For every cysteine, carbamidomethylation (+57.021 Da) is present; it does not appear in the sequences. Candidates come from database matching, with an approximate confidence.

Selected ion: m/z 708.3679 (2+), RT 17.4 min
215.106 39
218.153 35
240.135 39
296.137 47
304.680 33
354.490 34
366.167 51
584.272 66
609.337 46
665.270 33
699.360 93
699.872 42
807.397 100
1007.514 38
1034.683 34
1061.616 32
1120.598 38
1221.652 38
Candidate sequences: {"HGTLK(lac)GLSSSSNR": "tentative"}
Identified fragments:
m/z 807.397: y8
m/z 699.360: precursor-H2O(2+)
m/z 296.137: b3
m/z 609.337: b5
m/z 1221.652: y11
m/z 1120.598: y10
m/z 1007.514: y9

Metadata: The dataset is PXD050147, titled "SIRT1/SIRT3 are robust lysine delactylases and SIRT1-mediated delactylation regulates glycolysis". In terms of species, the sample is from Homo sapiens. The study asks whether the sirtuins SIRT1 and SIRT3 remove lysine lactylation (Kla) and which proteins they target. Proteins from wild-type, SIRT1 knockout and SIRT3 knockout HepG2 cells were digested, and lactylated or acetylated peptides were enriched with pan-specific antibodies and quantified. Experimental condition: strain: HepG2; material: cells; health: hepatoblastoma; genotype: SIRT1 knockout; extract: lysine lactylation peptide enrichment (pan anti-Kla). The protease used was trypsin. Spectra from Q Exactive HF, fragmentation method HCD.